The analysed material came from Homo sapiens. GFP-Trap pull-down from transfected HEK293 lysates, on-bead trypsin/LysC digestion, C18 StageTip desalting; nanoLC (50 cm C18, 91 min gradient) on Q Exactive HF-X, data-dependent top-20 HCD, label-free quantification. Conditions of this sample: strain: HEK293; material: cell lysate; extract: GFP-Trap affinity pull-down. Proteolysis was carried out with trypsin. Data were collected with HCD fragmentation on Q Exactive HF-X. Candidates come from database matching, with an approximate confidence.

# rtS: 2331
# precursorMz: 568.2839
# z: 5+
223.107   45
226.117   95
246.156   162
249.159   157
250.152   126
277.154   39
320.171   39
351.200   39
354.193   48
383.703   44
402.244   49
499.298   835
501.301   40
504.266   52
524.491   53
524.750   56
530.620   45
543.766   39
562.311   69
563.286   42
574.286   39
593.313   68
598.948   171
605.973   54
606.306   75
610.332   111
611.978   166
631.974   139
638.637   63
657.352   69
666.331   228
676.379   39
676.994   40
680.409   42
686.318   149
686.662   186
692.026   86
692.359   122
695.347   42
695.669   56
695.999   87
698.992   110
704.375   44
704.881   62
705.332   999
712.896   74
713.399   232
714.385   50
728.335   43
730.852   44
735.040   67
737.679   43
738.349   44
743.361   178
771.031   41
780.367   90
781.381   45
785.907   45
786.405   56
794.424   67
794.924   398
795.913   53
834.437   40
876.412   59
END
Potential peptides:
- YRPSMEGYRAPSRQDVYGPQPQVR - 90%
Chemical formula: C123H189N39O37S | Calculated mass: 2836.3827 Da | Explained intensity: 46% | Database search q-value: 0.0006 | Measured neutral mass: 2836.383 Da | Order not shown by the fragments: Y1-R2, P3-S4, G7-D15, Q22-R24
Identified fragments: 402.244 (y3); 499.298 (y4); 250.152 (y4^2); 692.026 (y18^3); 735.040 (y19^3); 320.171 (b2); 504.266 (b4); 598.948 (b15^3); 631.974 (b16^3); 686.318 (b17^3); 705.332 (b18^3); 737.679 (b19^3); 780.367 (b20^3); 610.332 (y5-NH3); 354.193 (y6-NH3^2); 226.117 (int. PQ); 692.359 (y18^3 isotope)